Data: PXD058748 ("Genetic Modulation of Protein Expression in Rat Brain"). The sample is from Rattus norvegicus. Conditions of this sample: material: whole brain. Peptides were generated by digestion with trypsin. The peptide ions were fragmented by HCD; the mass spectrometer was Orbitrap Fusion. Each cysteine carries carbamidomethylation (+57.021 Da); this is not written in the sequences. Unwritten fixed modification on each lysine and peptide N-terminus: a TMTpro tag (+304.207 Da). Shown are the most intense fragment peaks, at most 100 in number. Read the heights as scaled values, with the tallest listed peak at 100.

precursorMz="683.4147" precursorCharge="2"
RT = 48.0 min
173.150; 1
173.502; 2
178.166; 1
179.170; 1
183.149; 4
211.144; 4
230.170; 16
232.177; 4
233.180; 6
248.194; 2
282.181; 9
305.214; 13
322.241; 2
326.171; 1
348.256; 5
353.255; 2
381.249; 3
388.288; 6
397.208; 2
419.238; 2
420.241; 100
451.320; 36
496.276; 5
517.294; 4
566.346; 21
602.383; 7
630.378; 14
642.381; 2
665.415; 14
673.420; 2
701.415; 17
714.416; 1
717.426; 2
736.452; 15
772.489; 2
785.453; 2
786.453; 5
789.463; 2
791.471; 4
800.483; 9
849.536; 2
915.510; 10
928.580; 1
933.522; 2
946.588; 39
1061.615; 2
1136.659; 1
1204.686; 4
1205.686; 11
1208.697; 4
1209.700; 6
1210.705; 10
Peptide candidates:
1. DPLAVDK (confidence 99%)
Modified residues: only the fixed ones
Formula: C49[13C]14H106N10[15N]4O18
Matched intensity: 74%
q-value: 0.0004
Source protein: Protein S100-A10 (S100a10, P05943)
Location: 48-54
Measured neutral mass: 1364.815 Da
Order not shown by the fragments: none
Fragment matches:
420.241: b1+
946.588: y6+
451.320: y1+
566.346: y2+
701.415: b4+
736.452: y4+
630.378: b3+
665.415: y3+
305.214: whole tag
915.510: b6+
282.181: PLA internal
800.483: b5+
602.383: a3+
496.276: PLAVD internal
211.144: PL internal
183.149: PL-CO internal
517.294: b2+
381.249: PLAV internal
849.536: y5+
673.420: a4+
772.489: a5+
928.580: y6-H2O+